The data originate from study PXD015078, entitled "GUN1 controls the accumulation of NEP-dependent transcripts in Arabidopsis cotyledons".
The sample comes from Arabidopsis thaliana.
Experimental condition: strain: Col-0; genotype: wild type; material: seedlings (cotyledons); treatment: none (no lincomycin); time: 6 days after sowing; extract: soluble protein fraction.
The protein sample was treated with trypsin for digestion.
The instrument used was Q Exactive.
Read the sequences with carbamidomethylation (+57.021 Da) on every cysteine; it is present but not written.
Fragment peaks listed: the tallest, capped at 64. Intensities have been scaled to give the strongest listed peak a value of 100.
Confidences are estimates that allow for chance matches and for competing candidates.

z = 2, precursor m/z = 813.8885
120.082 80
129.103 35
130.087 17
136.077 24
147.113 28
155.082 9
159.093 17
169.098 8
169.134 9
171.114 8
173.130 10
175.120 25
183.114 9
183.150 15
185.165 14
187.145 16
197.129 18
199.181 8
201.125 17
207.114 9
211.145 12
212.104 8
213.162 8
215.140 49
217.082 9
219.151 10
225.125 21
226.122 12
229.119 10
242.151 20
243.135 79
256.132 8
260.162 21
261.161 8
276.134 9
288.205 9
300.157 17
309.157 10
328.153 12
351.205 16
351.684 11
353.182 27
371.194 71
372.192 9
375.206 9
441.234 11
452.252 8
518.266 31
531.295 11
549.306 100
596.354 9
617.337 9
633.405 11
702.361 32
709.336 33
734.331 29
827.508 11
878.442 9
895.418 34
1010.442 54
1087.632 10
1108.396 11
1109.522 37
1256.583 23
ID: [Formyl]-TIQFVDWCPTGFK, probability 75% or T[Formyl]IQFVDWCPTGFK, probability 10%
The fragments leave the site open.
Observed mass: 1625.762 Da
Matched peaks, taking the likeliest candidate: 120.08 F immonium, 129.10 y1-H2O, 130.09 y1-NH3, 147.11 y1, 159.09 W immonium, 215.14 a2, 225.13 b2-H2O, 242.15 int IQ, 243.14 b2, 256.13 int PTG, 276.13 int QF, 351.21 y3, 353.18 b3-H2O, 371.19 b3, 375.21 int QFV, 452.25 y4, 518.27 b4, 531.30 y5-H2O, 549.31 y5, 617.34 b5, 709.34 y6, 895.42 y7, 1010.44 y8, 1109.52 y9, 1256.58 y10